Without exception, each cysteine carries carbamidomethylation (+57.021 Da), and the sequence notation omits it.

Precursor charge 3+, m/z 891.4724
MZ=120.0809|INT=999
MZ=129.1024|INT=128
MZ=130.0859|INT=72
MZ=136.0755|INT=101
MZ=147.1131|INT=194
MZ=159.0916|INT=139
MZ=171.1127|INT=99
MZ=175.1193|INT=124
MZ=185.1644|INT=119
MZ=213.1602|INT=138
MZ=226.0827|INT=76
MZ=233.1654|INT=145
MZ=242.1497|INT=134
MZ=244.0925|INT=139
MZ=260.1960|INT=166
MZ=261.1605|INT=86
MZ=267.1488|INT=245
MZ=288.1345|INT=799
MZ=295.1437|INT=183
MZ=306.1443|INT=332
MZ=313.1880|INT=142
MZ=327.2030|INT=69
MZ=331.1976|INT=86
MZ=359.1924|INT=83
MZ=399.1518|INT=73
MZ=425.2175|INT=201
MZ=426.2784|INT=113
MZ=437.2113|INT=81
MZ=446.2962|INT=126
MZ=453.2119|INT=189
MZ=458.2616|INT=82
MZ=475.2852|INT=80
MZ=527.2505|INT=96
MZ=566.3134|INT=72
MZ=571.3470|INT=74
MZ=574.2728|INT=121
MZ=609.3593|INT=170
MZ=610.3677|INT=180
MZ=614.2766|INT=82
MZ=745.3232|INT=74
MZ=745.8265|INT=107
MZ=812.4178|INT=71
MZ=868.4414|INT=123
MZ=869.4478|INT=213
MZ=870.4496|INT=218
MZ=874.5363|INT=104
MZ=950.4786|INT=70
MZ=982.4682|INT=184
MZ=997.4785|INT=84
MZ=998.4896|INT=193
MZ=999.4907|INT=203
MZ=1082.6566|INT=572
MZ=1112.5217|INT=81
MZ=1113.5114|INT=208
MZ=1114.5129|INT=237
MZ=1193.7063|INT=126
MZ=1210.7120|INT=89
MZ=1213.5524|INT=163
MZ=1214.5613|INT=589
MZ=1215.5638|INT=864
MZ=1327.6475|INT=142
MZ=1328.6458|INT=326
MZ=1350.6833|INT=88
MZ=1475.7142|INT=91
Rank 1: AVAALLAVPDADKSPQM[Oxidation]NEFLSQIK - fairly high, 90%
Elemental formula: C118H194N30O38S
Theoretical neutral mass: 2671.3891 Da
Explained intensity: 25%
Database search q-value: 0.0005
From protein: TATA-binding protein interacting (TIP20) domain-containing protein (DPMN_021261, A0A9D4SBN0)
Measured neutral mass: 2671.395 Da
Fragment matches:
147.1131	y1
260.1960	y2
475.2852	y4
1350.6833	y11
982.4682	y17(2+)
171.1127	b2
242.1497	b3
313.1880	b4
426.2784	b5
129.1024	y1-H2O
130.0859	y1-NH3
458.2616	y4-NH3
571.3470	y5-NH3
950.4786	y17-CH4SO(2+)
609.3593	b13-H2O(2+)
399.1518	internal-PDAD
614.2766	internal-PDADKS
120.0809	F immonium
Further peaks fit a co-eluting peptide: GTFFITDEGSDYSVIK [z=2] - b3 306.1443, y4 446.2962, b4 453.2119, y8 868.4414, y9 997.4785, y11 1213.5524

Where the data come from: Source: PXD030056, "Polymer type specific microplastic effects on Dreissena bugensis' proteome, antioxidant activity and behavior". Source organism: Dreissena rostriformis bugensis. Conditions of this sample: material: digestive gland. Digestion was done with trypsin. Instrument = Q Exactive HF-X.